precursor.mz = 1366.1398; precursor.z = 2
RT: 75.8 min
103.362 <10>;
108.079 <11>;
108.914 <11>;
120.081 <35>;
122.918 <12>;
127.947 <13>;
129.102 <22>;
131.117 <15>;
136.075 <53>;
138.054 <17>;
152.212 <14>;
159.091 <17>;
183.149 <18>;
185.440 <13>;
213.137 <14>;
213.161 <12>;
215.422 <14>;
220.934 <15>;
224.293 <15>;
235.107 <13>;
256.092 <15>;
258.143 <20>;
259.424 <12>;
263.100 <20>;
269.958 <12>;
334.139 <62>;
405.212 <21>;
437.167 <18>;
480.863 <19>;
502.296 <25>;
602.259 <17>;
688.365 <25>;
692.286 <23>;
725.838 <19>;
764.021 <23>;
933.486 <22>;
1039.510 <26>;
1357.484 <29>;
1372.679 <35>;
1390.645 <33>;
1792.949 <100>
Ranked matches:
1. FDAVSGDYYPIIYFNDYWNLQK - 0.90
PTMs: none | Molecular formula: C132H175N27O37 | Calculated mass: 2730.2642 Da | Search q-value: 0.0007 | From protein: Putative lipid scramblase CLPTM1 (Clptm1, Q8VBZ3) | Residues: 268-289 | Protein's organism: Mus musculus | Observed mass: 2730.265 Da | Order taken from the database: F1-D2, V4-D7, Y8-I12, Y13-Y17, N19-K22
Labelled peaks: imm(F) at 120.081, y1-H2O at 129.102, imm(Y) at 136.075, imm(W) at 159.091, a2 at 235.107, y2-NH3 at 258.143, b2 at 263.100, b3 at 334.139, y4 at 502.296, y5 at 688.365, b7 at 692.286, y10 at 1390.645

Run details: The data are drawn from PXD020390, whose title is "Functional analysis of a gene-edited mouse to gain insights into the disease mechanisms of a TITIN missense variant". Organism: Mus musculus. Digestion of the proteins employed trypsin. Source instrument: Q Exactive.